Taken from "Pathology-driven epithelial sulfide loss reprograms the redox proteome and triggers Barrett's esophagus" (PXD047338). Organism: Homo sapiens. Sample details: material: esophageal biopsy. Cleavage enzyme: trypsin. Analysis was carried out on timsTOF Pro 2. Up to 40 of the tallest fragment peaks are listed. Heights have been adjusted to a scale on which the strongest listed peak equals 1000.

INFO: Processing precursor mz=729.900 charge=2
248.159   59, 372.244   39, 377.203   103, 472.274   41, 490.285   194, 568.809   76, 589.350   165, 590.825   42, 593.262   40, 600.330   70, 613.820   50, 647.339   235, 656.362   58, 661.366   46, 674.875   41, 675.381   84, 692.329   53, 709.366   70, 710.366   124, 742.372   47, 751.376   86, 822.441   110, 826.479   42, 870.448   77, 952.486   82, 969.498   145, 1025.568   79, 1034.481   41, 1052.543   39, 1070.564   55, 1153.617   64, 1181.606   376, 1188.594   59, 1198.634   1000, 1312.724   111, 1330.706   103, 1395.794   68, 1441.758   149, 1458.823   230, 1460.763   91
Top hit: FLE[-18.0106]QQNKVLETK
How sure: 0.90
Molecular formula: C66H107N17O20 | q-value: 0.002 | Observed mass: 1457.785 Da | Order not shown by the fragments: E3-K7, T11-K12
Interpreted peaks:
248.159   59 = y2, 372.244   39 = ?, 377.203   103 = y3, 472.274   41 = y4-H2O, 490.285   194 = y4, 568.809   76 = ?, 589.350   165 = y5, 590.825   42 = y10-H2O++, 593.262   40 = ?, 600.330   70 = ?, 613.820   50 = ?, 647.339   235 = ?, 656.362   58 = y11++, 661.366   46 = ?, 674.875   41 = ?, 675.381   84 = ?, 692.329   53 = ?, 709.366   70 = ?, 710.366   124 = ?, 742.372   47 = ?, 751.376   86 = ?, 822.441   110 = ?, 826.479   42 = ?, 870.448   77 = b7, 952.486   82 = b8-NH3, 969.498   145 = b8, 1025.568   79 = ?, 1034.481   41 = ?, 1052.543   39 = ?, 1070.564   55 = y9-NH3, 1153.617   64 = ?, 1181.606   376 = y10-NH3, 1188.594   59 = ?, 1198.634   1000 = y10, 1312.724   111 = ?, 1330.706   103 = ?, 1395.794   68 = ?, 1441.758   149 = ?, 1458.823   230 = ?, 1460.763   91 = ?